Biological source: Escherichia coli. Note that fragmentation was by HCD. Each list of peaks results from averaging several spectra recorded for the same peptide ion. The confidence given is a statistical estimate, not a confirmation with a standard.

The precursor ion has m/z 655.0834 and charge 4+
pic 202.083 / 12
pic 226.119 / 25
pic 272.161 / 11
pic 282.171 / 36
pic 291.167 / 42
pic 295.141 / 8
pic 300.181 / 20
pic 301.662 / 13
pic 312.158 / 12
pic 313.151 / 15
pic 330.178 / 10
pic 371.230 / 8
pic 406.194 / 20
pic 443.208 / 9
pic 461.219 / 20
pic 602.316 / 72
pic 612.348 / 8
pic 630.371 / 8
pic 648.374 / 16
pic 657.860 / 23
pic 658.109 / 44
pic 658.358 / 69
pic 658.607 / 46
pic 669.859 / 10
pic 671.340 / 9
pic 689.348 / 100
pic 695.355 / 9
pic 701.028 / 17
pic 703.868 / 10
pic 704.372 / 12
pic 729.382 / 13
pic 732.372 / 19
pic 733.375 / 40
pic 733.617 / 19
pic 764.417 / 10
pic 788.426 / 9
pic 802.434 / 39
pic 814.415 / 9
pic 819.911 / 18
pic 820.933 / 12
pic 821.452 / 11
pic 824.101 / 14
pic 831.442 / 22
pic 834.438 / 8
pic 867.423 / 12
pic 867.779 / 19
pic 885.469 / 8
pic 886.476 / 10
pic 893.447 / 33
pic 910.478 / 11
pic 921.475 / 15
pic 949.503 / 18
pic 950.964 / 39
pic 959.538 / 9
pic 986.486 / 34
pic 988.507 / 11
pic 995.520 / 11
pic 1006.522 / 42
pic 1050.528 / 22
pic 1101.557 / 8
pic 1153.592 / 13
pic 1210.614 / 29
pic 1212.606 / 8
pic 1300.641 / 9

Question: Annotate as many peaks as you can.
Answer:
int TGL	272.161
y3+	291.167
y6++	301.662
int PVD	312.158
int TGLV	371.230
y4+	406.194
y6+	602.316
y13++	669.859
y7-H2O+	671.340
y7+	689.348
b12-H2O++	695.355
y8+	802.434
y16++	819.911
y23+++	824.101
y17++	893.447
y9+	949.503
y18++	986.486
y10-H2O+	988.507
y10+	1006.522
y19++	1050.528
y11+	1153.592
y12+	1210.614

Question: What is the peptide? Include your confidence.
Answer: M(+15.99)TGLVKWFNADKGFGFISPVDGSK
Estimated confidence: 90%
Close rivals: MTGLVKW(+15.99)FNADKGFGFISPVDGSK (confidence 5%)
The site of the modification is ambiguous.